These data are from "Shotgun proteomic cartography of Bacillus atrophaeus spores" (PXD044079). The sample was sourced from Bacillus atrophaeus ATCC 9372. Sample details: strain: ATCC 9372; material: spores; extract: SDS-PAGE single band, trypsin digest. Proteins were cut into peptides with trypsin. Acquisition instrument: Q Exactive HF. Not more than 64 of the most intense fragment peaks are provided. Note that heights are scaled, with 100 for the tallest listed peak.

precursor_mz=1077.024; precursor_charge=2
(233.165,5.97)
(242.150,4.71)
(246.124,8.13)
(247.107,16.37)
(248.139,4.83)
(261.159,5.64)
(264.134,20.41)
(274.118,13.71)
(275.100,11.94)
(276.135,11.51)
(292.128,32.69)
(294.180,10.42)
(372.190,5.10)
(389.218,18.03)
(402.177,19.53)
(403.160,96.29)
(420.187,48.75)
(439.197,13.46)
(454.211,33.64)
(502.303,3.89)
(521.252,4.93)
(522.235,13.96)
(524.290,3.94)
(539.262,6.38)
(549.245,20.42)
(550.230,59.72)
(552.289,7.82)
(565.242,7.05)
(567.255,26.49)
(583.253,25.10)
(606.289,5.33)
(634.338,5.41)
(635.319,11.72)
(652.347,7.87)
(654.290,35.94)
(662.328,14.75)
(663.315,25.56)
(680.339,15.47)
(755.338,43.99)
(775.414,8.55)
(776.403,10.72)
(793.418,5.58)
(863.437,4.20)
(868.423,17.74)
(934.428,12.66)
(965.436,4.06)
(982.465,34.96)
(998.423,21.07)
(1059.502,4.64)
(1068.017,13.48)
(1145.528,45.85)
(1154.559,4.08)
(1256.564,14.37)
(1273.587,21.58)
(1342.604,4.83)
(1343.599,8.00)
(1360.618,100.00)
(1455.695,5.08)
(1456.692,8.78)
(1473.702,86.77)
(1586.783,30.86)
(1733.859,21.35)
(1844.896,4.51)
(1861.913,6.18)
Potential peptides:
#1 QYQFILSQYNLTAEC[Carbamidomethyl]FK - high, 99%
Modified residues: carbamidomethylation on C15; Elemental formula: C99H145N23O29S; Observed mass: 2152.033 Da
Peak annotations: y2 294.180, y3 454.211, y4 583.253, y5 654.290, y6 755.338, y7 868.423, y8 982.465, y9 1145.528, y10 1273.587, y11 1360.618, y12 1473.702, y13 1586.783, y14 1733.859, y15 1861.913, b2 292.128, b3 420.187, b4 567.255, b5 680.339, b6 793.418, y4-H2O 565.242, y8-NH3 965.436, y10-NH3 1256.564, y11-H2O 1342.604, y11-NH3 1343.599, y12-H2O 1455.695, y15-NH3 1844.896, b2-H2O 274.118, b2-NH3 275.100, b3-H2O 402.177, b3-NH3 403.160, b4-H2O 549.245, b4-NH3 550.230, b5-H2O 662.328, b5-NH3 663.315, b6-H2O 775.414, b6-NH3 776.403, b9-NH3 1154.559, a2 264.134, a4 539.262, a5 652.347, precursor-H2O 2+ 1068.017, internal FI-CO 233.165, internal QF-CO 248.139, internal FI 261.159, internal QF 276.135, internal QFI 389.218, internal YQF 439.197, internal QFIL 502.303, y12-H2O isotope 1456.692